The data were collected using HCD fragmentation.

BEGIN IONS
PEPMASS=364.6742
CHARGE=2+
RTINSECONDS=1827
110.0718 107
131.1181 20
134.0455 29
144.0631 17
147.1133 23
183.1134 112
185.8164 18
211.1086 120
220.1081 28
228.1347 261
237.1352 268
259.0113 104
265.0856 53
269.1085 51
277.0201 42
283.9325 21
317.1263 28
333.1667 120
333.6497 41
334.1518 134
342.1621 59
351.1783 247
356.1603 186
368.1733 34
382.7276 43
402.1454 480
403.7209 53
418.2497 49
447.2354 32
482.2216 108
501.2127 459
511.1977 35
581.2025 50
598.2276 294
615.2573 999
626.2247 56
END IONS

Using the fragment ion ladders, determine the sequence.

From precursor m/z 364.6742 and charge 2+, the neutral mass comes to 727.334 Da.

The y series goes from the C-terminus, and its starting value is water plus a proton (19.018):
y1 134.0455: +115.0277 = a gap consistent with D
y2 265.0856: +131.0401 = M
y3 402.1454: +137.0598 = H
y4 501.2127: +99.0673 = V
y5 615.2573: +114.0446 = N
From: last y ion; to: whole peptide (MH+); difference: 113.08 = L/I

These singly charged ions give only part of the sequence: LNVHM<gap 115.0277>. L is written for L/I.

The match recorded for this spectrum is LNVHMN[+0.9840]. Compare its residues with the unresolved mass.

The gap of 115.0277 is N[+0.9840], calculated 115.027.
Peptide mass: 727.332 Da (calculated).

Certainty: 0.99
Fragment assignments:
- y1, 134.0455
- y2, 265.0856
- y3, 402.1454
- y4, 501.2127
- y5, 615.2573
- b2, 228.1347
- y5-NH3, 598.2276
- b2-NH3, 211.1086
- b4-NH3, 447.2354
- prec-NH3(2+), 356.1603
- int(VH), 237.1352
- int(HM), 269.1085
- int(NVH), 351.1783
- int(VHM), 368.1733
- int(NVHM), 482.2216
- Imm-H, 110.0718